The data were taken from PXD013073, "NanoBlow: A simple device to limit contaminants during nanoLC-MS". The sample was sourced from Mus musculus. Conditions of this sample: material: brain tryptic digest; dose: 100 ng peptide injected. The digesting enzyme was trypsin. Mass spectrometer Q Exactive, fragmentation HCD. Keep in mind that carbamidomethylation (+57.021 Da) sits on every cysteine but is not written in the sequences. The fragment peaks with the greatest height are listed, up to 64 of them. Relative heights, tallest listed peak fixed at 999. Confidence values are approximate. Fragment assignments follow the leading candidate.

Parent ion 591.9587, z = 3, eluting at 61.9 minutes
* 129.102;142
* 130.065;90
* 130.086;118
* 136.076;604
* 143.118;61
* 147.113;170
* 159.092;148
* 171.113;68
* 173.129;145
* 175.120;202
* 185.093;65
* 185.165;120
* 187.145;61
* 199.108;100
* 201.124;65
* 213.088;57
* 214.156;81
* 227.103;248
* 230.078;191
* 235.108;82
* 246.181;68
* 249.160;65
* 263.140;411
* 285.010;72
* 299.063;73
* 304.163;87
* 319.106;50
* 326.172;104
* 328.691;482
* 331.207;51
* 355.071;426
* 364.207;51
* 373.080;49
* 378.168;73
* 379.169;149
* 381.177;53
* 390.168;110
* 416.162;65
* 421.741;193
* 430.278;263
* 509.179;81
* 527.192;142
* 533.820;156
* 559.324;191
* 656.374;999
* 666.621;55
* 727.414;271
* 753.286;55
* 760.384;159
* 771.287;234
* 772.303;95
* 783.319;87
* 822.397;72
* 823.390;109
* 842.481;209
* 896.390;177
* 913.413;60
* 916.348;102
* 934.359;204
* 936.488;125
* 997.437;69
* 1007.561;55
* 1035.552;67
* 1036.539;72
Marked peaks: y1 +R 175.120, y3 +VG 331.207, y4 +V 430.278, y5 +E 559.324, y6 +P 656.374, y6++ 328.691, y7 +A 727.414, y7++ 364.207, b2 +EP 227.103, b7 771.287, b8 +Y 934.359, b5-H2O 527.192, b7-H2O 753.286, b8-H2O 916.348, a2 199.108, CGT internal 319.106, PEV internal 326.172, PEY internal 390.168, PCGT internal 416.162, imm Y 136.076
Sequences that fit: {"EPCGTPEYLAPEVVGR": 0.99}
Modified residues: only the fixed ones; Formula: C77H120N20O26S; Matched intensity: 47%; Bond coverage: 9 of 15